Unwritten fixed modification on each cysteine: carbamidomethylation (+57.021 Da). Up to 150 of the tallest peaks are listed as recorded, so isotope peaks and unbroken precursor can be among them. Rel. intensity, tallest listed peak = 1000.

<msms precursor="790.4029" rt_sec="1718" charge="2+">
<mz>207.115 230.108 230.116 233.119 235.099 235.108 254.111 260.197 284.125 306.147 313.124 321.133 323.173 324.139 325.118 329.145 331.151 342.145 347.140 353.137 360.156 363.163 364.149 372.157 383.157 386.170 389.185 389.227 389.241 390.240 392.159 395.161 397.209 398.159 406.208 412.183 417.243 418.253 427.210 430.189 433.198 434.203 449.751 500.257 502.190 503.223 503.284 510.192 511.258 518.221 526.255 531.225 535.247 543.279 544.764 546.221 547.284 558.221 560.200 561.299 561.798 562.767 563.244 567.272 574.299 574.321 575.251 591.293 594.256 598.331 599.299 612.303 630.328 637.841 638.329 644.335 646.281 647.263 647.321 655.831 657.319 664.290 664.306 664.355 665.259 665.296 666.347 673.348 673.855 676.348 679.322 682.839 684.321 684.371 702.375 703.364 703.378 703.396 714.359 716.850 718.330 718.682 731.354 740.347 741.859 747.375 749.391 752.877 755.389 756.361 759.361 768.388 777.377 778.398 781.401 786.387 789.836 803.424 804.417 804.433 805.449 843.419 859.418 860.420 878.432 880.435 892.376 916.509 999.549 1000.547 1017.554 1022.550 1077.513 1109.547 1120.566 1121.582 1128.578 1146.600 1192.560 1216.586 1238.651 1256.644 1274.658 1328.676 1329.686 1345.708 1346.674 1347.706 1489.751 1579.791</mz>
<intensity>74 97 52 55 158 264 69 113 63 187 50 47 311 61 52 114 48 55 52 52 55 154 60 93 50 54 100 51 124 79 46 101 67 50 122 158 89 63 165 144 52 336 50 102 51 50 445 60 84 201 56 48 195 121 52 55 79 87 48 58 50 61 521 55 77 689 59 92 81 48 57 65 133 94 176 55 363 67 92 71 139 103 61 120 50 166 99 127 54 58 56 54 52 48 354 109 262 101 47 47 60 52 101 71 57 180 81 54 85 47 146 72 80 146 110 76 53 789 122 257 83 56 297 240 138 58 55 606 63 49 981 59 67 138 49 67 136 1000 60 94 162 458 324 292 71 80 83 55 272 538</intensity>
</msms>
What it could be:
1) AYAQETLTQANELK (firm)
PTMs: none
Elemental formula: C68H110N18O25
Mass error: +1.5 ppm
Matched intensity: 56%
Backbone bonds with an ion: 11 of 13
Protein match: M23 family peptidoglycan-specific endopeptidase LdpF (ldpF, A0A0H3CDN2)
Position in protein: 195-208
Species: Caulobacter vibrioides
Residues whose order the peaks leave open: A1-Y2, L13-K14
Fragment annotation:
mz,ion
207.115,a2
230.116,internal TQ
235.108,b2
260.197,y2
306.147,b3
329.145,internal AQE
363.163,internal YAQ
389.241,y3
406.208,a4
434.203,b4
449.751,y8-H2O²⁺
503.284,y4
535.247,a5
546.221,b5-NH3
563.244,b5
574.321,y5
637.841,y11²⁺
646.281,b6-H2O
647.263,b6-NH3
664.290,b6
664.355,y12-H2O²⁺
673.348,y12²⁺
673.855,y12²⁺ M+1
684.371,y6-H2O
702.375,y6
703.378,y6 M+1
759.361,b7-H2O
777.377,b7
781.401,p-H2O²⁺
786.387,y7-NH3
803.424,y7
804.433,y7 M+1
878.432,b8
916.509,y8
999.549,y9-H2O
1000.547,y9-H2O M+1
1017.554,y9
1077.513,b10
1128.578,y10-H2O
1146.600,y10
1256.644,y11-H2O
1274.658,y11
1328.676,y12-NH3
1329.686,y12-NH3 M+1
1345.708,y12
1579.791,p

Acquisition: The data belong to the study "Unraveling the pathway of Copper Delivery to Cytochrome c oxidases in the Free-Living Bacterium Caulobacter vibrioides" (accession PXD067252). In terms of species, the sample is from Caulobacter vibrioides NA1000. Sample details: strain: NA1000; material: whole cells. The digestion used trypsin. Instrument: timsTOF Pro.